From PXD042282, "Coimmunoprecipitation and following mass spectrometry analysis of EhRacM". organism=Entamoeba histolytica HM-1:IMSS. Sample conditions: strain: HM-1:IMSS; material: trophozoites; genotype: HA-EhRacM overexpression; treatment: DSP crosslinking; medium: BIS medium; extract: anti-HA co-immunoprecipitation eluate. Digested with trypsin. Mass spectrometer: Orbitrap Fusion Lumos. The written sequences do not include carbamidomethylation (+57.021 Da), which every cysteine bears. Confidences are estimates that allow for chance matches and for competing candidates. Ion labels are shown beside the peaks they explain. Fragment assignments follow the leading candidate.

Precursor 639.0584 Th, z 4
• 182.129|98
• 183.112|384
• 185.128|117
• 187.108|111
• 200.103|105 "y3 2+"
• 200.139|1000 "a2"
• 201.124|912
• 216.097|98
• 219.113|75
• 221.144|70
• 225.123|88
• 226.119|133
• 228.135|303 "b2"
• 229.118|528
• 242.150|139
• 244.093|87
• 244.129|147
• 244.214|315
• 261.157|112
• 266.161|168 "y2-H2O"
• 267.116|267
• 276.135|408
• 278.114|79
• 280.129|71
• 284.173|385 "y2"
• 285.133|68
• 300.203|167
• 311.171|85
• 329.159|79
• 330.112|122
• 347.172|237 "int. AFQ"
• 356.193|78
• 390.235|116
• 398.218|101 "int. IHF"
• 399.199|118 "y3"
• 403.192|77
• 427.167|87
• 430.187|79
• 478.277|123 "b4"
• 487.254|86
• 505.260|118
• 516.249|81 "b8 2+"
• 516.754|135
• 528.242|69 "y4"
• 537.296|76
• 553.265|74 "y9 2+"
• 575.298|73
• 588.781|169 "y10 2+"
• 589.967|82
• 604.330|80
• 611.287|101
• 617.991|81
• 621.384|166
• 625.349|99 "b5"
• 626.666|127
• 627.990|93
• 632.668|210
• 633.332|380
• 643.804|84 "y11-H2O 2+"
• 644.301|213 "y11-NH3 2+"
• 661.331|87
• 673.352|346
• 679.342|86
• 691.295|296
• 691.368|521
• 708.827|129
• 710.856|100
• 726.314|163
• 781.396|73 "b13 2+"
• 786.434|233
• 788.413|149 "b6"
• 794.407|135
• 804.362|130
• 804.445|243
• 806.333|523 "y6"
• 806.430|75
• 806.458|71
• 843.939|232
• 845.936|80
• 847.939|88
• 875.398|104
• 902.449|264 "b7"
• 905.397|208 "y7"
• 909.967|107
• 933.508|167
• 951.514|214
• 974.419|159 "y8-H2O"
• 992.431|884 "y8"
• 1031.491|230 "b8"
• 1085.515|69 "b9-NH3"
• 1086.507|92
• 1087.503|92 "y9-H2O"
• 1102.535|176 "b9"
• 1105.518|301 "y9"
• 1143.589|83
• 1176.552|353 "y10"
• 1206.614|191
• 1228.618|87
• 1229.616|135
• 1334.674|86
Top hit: NIIHFYNEAFQALSVDYEDHK
P(correct): 0.99
Also possible: nothing close
Mods: none
Chemical formula: C117H165N29O36
Precursor error: +2.9 ppm
Cleavages seen: 15 of 20
Organism: Entamoeba histolytica
Measured neutral mass: 2552.204 Da
Residues the ladder does not order: N1-I2, I3-H4, F10-Q11, D16-Y17, H20-K21